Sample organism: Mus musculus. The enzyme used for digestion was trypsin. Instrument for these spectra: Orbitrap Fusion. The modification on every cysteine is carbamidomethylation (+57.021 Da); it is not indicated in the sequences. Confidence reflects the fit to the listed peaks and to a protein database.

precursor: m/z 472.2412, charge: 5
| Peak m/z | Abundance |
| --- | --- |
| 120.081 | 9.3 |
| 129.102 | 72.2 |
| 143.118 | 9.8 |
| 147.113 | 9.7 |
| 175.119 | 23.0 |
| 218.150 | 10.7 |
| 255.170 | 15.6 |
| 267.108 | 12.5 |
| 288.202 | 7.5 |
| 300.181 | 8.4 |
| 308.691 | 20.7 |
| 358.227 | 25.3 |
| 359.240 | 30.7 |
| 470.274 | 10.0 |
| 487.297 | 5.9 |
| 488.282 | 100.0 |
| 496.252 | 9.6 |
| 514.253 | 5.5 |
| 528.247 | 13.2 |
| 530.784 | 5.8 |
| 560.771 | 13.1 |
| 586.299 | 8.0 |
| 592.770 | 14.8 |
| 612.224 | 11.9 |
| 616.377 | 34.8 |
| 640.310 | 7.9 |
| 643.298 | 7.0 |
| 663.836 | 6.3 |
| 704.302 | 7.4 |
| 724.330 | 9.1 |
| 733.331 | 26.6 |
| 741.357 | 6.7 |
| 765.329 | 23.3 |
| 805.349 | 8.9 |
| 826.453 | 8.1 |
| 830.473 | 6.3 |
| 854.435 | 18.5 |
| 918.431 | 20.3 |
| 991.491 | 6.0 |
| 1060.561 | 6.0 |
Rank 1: LGLM[+15.9949]RDDTLHETEDVKEAIR [0.99]
Modifications: oxidation on M4; Elemental formula: C98H165N29O36S; Theoretical neutral mass: 2356.1693 Da; Intensity explained: 55%; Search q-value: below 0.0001; From protein: Cytochrome b-c1 complex subunit 7 (Uqcrb, Q9D855); Position in protein: 30-49; Taxon: Mus musculus
Fragment ions:
| m/z | ion |
|---|---|
| 175.12 | y(1) |
| 288.20 | y(2) |
| 359.24 | y(3) |
| 488.28 | y(4) |
| 616.38 | y(5) |
| 308.69 | y(5)^2+ |
| 358.23 | y(6)^2+ |
| 830.47 | y(7) |
| 1060.56 | y(9) |
| 530.78 | y(9)^2+ |
| 663.84 | y(11)^2+ |
| 918.43 | b(8) |
| 470.27 | y(4)-H2O |
| 300.18 | y(5)-NH3^2+ |
| 586.30 | y(10)-H2O^2+ |
| 854.44 | b(8)-CH4SO |
| 640.31 | b(11)-H2O^2+ |
| 143.12 | a(2) |
| 267.11 | int HE |